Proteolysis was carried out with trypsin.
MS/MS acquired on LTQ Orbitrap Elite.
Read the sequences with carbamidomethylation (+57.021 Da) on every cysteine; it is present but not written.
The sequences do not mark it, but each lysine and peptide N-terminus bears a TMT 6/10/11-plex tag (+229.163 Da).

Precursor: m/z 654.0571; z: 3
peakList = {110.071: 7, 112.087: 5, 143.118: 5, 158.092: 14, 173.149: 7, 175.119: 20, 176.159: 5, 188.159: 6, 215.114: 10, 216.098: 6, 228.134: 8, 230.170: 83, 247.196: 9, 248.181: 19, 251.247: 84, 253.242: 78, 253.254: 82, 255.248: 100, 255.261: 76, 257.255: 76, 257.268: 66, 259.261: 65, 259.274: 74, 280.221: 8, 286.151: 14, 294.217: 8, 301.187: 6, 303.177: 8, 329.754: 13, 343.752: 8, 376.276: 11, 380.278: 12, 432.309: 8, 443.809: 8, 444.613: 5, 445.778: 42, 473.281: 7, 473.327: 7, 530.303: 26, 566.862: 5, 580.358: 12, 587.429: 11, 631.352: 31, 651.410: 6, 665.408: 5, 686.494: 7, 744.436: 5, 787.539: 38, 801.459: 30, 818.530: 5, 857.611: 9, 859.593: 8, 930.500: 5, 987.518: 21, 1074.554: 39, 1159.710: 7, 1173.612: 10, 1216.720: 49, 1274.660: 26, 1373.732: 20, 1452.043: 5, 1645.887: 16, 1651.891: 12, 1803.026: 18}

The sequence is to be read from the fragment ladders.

The uncharged mass of the precursor at m/z 654.0571 (3+) is 1959.149 Da.

y series, C-terminal end first, starting from the mass of water plus a proton (19.018):
y1 175.119: +156.101 = R
y 303.177: +128.058 = a gap (could be Q, or A + G, in either order)
y 473.281: +170.104 = a gap (could be A + V, or G + L/I, in either order)
y 530.303: +57.022 = G
y 631.352: +101.049 = T
y 744.436: +113.084 = L/I
y 801.459: +57.023 = G
y 930.500: +129.041 = E
y 987.518: +57.018 = G
y 1074.554: +87.036 = S
y 1173.612: +99.058 = V
y 1274.660: +101.048 = T
y 1373.732: +99.072 = V
Delta (MH+ - last y): 586.42 = K(+229.16) with the terminal +229.16

Beginning at a proton (1.007), read the b ions from the N-terminus:
b1 587.429: +586.422 = K(+229.16) with the terminal +229.16
b2 686.494: +99.065 = V
b3 787.539: +101.045 = T
b 1159.710: +372.171 = a mass that would fit W + W
b 1216.720: +57.010 = G

Together the steps give KVTVSGEGLTG{170.104}{128.058}R, with each open stretch written as its mass. L is written for L/I.

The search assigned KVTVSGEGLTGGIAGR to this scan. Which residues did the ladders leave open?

Gap 170.104 -> GI (170.106)
Gap 128.058 -> AG (128.059)
Calculated mass 1959.152 Da; observed 1959.149 Da.

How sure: 0.99
Fragment annotation: 230.170 whole tag; 1216.720 b8; 1074.554 y12; 787.539 b3; 631.352 y7; 801.459 y9; 530.303 y6; 1274.660 y14; 987.518 y11; 1373.732 y15; 175.119 y1; 286.151 y3-NH3; 158.092 y1-NH3; 580.358 b7(2+); 587.429 b1; 1173.612 y13; 215.114 y2-NH3; 294.217 b1(2+); 343.752 b2(2+); 443.809 b4(2+); 228.134 internal GGI; 303.177 y3; 473.281 y5; 686.494 b2; 1159.710 b7; 216.098 internal TGG; 744.436 y8; 930.500 y10; 665.408 b9(2+); 112.087 imm. R-NH3